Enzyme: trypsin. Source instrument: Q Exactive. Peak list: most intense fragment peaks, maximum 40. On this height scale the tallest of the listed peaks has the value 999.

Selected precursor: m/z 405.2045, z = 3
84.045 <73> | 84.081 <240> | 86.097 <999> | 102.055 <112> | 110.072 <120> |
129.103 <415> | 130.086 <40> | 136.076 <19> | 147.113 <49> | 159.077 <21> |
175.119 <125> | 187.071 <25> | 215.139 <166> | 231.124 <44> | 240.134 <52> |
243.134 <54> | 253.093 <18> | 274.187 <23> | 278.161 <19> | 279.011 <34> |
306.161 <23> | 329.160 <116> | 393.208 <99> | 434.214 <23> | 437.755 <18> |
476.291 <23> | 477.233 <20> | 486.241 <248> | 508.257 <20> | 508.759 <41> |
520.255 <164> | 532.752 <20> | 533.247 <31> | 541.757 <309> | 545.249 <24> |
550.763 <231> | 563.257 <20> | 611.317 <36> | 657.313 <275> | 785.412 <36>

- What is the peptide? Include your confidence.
  IEGEKHDMVR [confident]

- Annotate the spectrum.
  * 175.119 = y1
* 274.187 = y2
* 520.255 = y4
* 657.313 = y5
* 329.160 = y5++
* 785.412 = y6
* 393.208 = y6++
* 486.241 = y8++
* 550.763 = y9++
* 243.134 = b2
* 477.233 = y8-H2O++
* 541.757 = y9-H2O++
* 215.139 = a2
* 159.077 = internal EG-CO
* 187.071 = internal EG
* 253.093 = internal HD
* 84.045 = E-H2O immonium
* 84.081 = K-NH3 immonium
* 86.097 = L/I immonium
* 102.055 = E immonium
* 110.072 = H immonium

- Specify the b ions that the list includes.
  b2.